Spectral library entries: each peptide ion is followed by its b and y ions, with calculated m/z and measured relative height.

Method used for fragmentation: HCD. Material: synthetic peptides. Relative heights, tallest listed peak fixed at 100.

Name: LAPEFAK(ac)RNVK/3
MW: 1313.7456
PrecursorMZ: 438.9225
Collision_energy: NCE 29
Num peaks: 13
147.1128 9 y1+
185.1284 18 b2+
246.1812 1 y2+
379.2376 3 y6++
452.7718 27 y7++
516.3253 3 y4+
517.2931 29 y8++
565.8195 100 y9++
601.3380 16 y10++
686.4308 3 y5+
757.4679 8 y6+
904.5363 17 y7+
1033.5789 7 y8+

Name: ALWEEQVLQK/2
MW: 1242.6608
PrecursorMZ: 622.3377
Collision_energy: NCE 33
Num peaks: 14
147.1128 19 y1+
185.1284 22 b2+
275.1714 25 y2+
371.2078 10 b3+
388.2554 41 y3+
487.3239 22 y4+
500.2504 7 b4+
530.2771 8 y8++
615.3824 22 y5+
629.2930 3 b5+
744.4250 71 y6+
757.3515 4 b6+
873.4677 100 y7+
1059.5470 64 y8+

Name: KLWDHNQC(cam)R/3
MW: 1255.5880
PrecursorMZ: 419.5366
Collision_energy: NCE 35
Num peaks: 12
175.1190 100 y1+
242.1863 8 b2+
335.1496 20 y2+
357.6587 63 y5++
415.1721 33 y6++
463.2082 38 y3+
508.2118 43 y7++
564.7538 43 y8++
577.2511 75 y4+
714.3100 33 y5+
829.3370 50 y6+
1015.4163 5 y7+

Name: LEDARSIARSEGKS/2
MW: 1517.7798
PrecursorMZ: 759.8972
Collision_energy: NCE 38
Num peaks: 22
234.1448 4 y2+
243.1339 9 b2+
291.1663 6 y3+
358.1609 9 b3+
429.1980 1 b4+
506.7803 7 b9++
507.2409 3 y5+
545.8018 2 y10++
581.3204 100 y11++
585.2991 5 b5+
614.8177 12 b11++
638.8339 15 y12++
643.3284 3 b12++
663.3420 3 y6+
672.3311 2 b6+
703.3552 1 y13++
707.3759 48 b13++
734.3792 6 y7+
785.4152 2 b7+
847.4632 5 y8+
856.4523 4 b8+
934.4952 14 y9+

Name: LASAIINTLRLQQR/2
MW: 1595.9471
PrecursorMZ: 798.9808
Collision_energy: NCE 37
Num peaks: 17
175.1190 100 y1+
185.1284 70 b2+
272.1605 80 b3+
303.1775 15 y2+
343.1976 95 b4+
431.2361 10 y3+
456.2816 25 b5+
544.3202 35 y4+
571.3436 15 y9++
663.4042 15 y11++
683.4086 20 b7+
706.9202 15 y12++
742.4388 20 y13++
897.5404 40 b9+
1053.6415 10 b10+
1294.7842 15 b12+
1422.8428 15 b13+

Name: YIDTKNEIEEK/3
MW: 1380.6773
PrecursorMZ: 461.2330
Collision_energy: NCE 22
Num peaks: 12
147.1128 1 y1+
276.1554 4 y2+
277.1547 11 b2+
392.1816 2 b3+
405.1980 2 y3+
445.2349 3 y7++
495.7588 18 y8++
518.2820 2 y4+
553.2722 100 y9++
553.7719 51 b9++
609.8143 21 y10++
761.3676 2 y6+

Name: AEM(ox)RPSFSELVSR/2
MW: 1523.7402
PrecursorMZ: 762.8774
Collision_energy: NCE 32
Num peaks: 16
175.1190 51 y1+
201.0870 12 b2+
262.1510 9 y2+
361.2194 5 y3+
474.3035 23 y4+
504.2235 9 b4+
511.2693 9 y9++
526.2293 2 b9++
589.3198 14 y10++
662.8375 49 y11++
690.3781 5 y6+
837.4465 9 y7+
924.4785 5 y8+
1021.5313 100 y9+
1051.4513 9 b9+
1164.5354 5 b10+

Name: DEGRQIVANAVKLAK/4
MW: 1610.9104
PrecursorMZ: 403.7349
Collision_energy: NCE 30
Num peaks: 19
147.1128 92 y1+
218.1499 36 y2+
245.0768 44 b2+
293.6326 8 b5++
305.1992 9 y9+++
315.2209 21 y6++
331.2340 53 y3+
372.2423 59 y7++
407.7609 100 y8++
456.6209 79 y13+++
457.2951 77 y9++
458.1994 21 b4+
459.3289 71 y4+
558.3973 56 y5+
586.2579 52 b5+
629.4344 70 y6+
699.3420 20 b6+
743.4774 85 y7+
814.5145 65 y8+

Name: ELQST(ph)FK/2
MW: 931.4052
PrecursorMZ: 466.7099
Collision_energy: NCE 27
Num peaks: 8
147.1128 100 y1+
243.1339 13 b2+
294.1812 32 y2+
345.6465 17 y5++
402.1886 7 y6++
562.2272 72 y4+
690.2858 26 y5+
803.3699 11 y6+